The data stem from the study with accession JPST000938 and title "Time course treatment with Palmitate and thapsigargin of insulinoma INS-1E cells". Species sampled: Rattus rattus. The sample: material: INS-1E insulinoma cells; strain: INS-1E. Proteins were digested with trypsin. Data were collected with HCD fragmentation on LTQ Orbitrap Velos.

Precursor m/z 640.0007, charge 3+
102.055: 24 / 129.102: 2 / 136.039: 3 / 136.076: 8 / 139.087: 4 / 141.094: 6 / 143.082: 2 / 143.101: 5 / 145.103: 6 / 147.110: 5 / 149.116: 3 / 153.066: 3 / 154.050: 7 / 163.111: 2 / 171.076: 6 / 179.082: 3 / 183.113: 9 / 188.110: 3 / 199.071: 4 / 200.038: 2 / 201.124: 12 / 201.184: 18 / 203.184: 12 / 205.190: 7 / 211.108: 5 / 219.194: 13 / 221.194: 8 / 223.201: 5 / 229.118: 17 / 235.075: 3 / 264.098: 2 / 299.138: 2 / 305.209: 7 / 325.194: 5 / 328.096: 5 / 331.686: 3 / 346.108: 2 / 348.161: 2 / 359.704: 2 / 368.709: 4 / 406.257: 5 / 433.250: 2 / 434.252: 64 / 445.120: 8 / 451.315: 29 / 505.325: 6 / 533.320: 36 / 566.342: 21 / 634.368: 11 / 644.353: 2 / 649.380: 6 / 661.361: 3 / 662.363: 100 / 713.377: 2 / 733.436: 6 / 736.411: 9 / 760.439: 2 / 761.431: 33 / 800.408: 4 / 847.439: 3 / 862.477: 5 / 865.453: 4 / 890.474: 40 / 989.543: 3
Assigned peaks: 451.315 is y1 | 566.342 is y2 | 713.377 is y3 | 800.408 is y4 | 434.252 is b1 | 533.320 is b2 | 662.363 is b3 | 761.431 is b4 | 890.474 is b5 | 989.543 is b6 | 649.380 is y3-CH4SO | 736.411 is y4-CH4SO | 865.453 is y5-CH4SO | 644.353 is b3-H2O | 406.257 is a1 | 505.325 is a2 | 634.368 is a3 | 733.436 is a4 | 862.477 is a5 | 201.124 is internal-VE-CO | 211.108 is internal-VE-H2O | 229.118 is internal-VE | 235.075 is internal-SM[Oxidation] | 102.055 is imm(E) | 305.209 is cleaved tag
Sequences that fit:
1) [iTRAQ8plex]-EVEVEVESM[Oxidation]DK[iTRAQ8plex] | near certain, 99%
Mods: an iTRAQ 8-plex tag on the N-terminus, oxidation on M9 and an iTRAQ 8-plex tag on K11; Precursor mass error: -3.1 ppm; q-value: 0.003; Source protein: Staphylococcal nuclease domain-containing protein 1 (Snd1, Q66X93); Residues: 592-602; Neutral mass: 1916.980 Da; Order not fixed by the main ion series: none